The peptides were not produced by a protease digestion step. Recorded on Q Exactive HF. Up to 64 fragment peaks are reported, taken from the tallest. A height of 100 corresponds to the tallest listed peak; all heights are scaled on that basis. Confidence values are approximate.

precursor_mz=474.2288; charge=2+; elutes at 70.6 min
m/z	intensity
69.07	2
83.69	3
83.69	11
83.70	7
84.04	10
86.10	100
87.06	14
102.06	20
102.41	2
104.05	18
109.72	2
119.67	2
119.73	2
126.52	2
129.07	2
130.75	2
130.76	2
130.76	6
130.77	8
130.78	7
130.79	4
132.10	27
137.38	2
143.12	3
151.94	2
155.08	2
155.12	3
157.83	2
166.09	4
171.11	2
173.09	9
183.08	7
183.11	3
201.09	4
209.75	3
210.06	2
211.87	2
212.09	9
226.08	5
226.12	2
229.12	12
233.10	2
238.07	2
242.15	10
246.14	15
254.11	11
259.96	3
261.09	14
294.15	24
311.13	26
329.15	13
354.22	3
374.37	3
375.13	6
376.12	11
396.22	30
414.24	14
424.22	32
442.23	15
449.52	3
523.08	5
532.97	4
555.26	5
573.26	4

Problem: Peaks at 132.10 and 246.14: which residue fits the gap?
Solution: A difference of 114.04 is observed; it matches asparagine (N), residue mass 114.04.

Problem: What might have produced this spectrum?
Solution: EAAGIMENI [99%]

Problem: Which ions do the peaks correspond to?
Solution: 84.04 imm(E-H2O) | 86.10 imm(L/I) | 87.06 imm(N) | 102.06 a_1 | 104.05 imm(M) | 129.07 AG internal | 132.10 y_1 | 143.12 GI-CO internal | 171.11 GI internal | 173.09 a_2 | 183.08 b_2-H2O | 201.09 b_2 | 229.12 y_2-NH3 | 233.10 ME-CO internal | 242.15 AGI internal | 246.14 y_2 | 254.11 b_3-H2O | 261.09 ME internal | 311.13 b_4-H2O | 329.15 b_4 | 375.13 MEN internal | 414.24 a_5 | 424.22 b_5-H2O | 442.23 b_5 | 555.26 b_6-H2O | 573.26 b_6

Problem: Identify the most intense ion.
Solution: The signal at m/z 86.10 is annotated imm(L/I): the immonium ion of leucine or isoleucine.

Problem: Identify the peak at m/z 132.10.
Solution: The ion y_1 gives the peak at m/z 132.10; it corresponds to the last residue (I), charge 1+.

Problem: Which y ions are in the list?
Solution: y1 and y2.

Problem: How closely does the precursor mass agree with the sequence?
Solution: A theoretical m/z of 474.2288 puts the error at +0.1 ppm.